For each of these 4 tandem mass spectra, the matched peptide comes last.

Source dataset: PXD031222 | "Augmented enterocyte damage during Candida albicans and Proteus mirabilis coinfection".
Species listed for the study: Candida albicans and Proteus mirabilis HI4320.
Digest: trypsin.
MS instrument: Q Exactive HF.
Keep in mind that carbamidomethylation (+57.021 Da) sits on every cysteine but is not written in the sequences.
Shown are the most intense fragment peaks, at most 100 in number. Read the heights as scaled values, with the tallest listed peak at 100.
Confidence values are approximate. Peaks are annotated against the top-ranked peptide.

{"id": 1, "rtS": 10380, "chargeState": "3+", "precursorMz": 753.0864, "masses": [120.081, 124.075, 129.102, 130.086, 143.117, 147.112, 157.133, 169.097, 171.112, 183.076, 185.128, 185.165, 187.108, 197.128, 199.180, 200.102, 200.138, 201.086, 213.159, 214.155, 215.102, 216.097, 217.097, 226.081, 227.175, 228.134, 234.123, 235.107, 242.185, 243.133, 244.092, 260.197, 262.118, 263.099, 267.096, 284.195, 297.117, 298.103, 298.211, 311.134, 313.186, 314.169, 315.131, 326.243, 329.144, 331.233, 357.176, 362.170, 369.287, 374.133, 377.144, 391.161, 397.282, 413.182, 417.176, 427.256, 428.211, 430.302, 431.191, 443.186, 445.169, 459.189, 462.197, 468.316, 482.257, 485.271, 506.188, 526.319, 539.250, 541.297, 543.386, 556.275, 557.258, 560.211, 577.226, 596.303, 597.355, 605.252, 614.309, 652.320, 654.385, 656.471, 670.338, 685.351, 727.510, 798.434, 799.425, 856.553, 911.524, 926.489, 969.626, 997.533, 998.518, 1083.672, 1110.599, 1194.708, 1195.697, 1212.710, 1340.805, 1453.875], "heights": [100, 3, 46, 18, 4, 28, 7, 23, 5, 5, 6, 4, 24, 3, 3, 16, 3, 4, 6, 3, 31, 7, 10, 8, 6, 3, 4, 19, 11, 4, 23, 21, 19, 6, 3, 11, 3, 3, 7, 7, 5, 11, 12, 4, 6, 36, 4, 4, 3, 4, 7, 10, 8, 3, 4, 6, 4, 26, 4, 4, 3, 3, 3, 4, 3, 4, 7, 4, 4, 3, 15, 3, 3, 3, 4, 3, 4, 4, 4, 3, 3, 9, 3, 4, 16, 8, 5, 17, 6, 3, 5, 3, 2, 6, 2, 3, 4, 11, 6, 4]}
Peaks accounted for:
120.081,immonium F
129.102,y1-H2O
130.086,y1-NH3
143.117,VA-CO internal
147.112,y1
157.133,AL-CO internal
171.112,VA internal
183.076,EA-H2O internal
185.128,AL internal
185.165,LV-CO internal
187.108,a2
199.180,LL-CO internal
200.102,AQ internal
200.138,NL-CO internal
201.086,EA internal
213.159,LV internal
215.102,b2
216.097,NE-CO internal
226.081,NE-H2O internal
227.175,LL internal
228.134,NL internal
234.123,FN-CO internal
242.185,y2-H2O
243.133,LE internal
244.092,NE internal
260.197,y2
262.118,FN internal
284.195,LVA internal
297.117,NEA-H2O internal
298.211,ALL internal
311.134,EAQ-H2O internal
313.186,AQL internal
314.169,LEA internal
315.131,NEA internal
326.243,LLV internal
329.144,EAQ internal
331.233,y3
357.176,ENL internal
362.170,b3
377.144,DFN internal
391.161,FNE internal
397.282,ALLV internal
427.256,LEAL internal
428.211,NLEA internal
430.302,y4
443.186,NEAQ internal
459.189,b4-NH3
462.197,FNEA internal
485.271,LKEN internal
506.188,DFNE internal
543.386,y5
605.252,b5
656.471,y6
727.510,y7
856.553,y8
969.626,y9
1083.672,y10
1194.708,y11-H2O
1195.697,y11-NH3
1212.710,y11
1340.805,y12
1453.875,y13
Possible identities:
  VDFNEAQLKENLEALLVALK (confidence 99%)

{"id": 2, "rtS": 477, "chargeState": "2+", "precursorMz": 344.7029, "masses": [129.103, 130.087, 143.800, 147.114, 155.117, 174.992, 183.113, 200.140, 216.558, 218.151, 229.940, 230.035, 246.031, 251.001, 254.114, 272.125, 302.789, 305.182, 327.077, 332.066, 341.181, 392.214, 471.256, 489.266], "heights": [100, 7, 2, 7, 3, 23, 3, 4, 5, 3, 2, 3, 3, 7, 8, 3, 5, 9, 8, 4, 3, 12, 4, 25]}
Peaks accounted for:
129.103,y1-H2O
130.087,y1-NH3
147.114,y1
183.113,b2-NH3
200.140,b2
218.151,y2
254.114,PSS-H2O internal
272.125,PSS internal
305.182,y3
392.214,y4
471.256,b5
489.266,y5
Possible identities:
  AKPSSAK (confidence 99%)

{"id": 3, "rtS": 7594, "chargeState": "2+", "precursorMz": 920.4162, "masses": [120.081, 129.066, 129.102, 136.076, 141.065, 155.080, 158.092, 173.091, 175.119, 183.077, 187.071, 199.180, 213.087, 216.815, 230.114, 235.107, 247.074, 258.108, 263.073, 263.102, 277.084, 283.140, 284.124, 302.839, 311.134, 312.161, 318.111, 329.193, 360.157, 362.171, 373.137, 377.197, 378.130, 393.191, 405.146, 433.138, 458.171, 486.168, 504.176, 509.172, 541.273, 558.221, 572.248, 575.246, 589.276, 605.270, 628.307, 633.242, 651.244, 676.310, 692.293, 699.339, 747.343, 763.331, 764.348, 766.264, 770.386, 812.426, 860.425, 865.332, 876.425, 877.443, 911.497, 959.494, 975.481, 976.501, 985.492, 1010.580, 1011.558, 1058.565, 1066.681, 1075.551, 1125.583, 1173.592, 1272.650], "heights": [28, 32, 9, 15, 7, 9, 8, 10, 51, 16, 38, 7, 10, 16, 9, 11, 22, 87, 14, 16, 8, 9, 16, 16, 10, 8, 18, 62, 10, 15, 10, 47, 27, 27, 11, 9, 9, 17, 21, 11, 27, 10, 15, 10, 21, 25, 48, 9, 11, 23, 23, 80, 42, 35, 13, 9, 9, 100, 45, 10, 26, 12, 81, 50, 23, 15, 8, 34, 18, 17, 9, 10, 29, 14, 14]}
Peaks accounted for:
120.081,immonium F
129.066,b2
158.092,y1-NH3
175.119,y1
230.114,a3
258.108,b3
284.124,PDA internal
318.111,DAM internal
362.171,FDV internal
377.197,y3
378.130,DFD internal
405.146,b4
572.248,y5-NH3
589.276,y5
676.310,y6
747.343,y7
860.425,y8
959.494,y9
1058.565,y10
1173.592,y11
Possible identities:
  AGEM[Oxidation]DFDVVIASPDAMR (confidence 99%)

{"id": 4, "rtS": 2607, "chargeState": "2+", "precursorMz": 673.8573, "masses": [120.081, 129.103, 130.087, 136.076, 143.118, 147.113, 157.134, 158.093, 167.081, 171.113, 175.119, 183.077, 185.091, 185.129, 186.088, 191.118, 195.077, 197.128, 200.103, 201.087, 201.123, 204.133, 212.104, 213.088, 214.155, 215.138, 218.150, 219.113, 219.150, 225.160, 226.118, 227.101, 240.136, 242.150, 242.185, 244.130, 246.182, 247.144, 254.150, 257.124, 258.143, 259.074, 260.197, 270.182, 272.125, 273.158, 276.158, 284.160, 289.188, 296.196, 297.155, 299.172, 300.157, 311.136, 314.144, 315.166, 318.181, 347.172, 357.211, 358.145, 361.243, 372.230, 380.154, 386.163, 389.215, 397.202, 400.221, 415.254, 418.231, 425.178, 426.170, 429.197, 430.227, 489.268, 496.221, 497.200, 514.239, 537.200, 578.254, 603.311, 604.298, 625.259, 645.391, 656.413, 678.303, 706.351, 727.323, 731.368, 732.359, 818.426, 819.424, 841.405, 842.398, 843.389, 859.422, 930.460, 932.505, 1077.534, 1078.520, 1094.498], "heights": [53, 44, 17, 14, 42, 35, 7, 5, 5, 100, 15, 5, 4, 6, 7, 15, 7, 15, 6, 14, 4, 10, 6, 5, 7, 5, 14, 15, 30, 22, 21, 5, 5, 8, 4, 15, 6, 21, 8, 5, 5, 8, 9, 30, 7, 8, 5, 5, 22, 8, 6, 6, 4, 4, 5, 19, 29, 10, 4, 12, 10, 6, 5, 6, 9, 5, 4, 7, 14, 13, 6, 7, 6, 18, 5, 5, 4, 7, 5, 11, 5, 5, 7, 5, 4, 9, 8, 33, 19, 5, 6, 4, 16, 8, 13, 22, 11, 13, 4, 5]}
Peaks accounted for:
120.081,immonium F
129.103,y1-H2O
130.087,y1-NH3
143.118,a2
147.113,y1
171.113,b2
201.123,y2-NH3
218.150,y2
242.185,a3
257.124,AQG internal
270.182,b3
272.125,AEA internal
289.188,y3
314.144,GANA internal
318.181,AVF internal
347.172,FAQ internal
400.221,y4-H2O
418.231,y4
489.268,y5
603.311,y6
731.368,y8
842.398,y9-NH3
859.422,y9
930.460,y10
1077.534,y11
Possible identities:
  VAVFAQGANAEAAK (confidence 99%)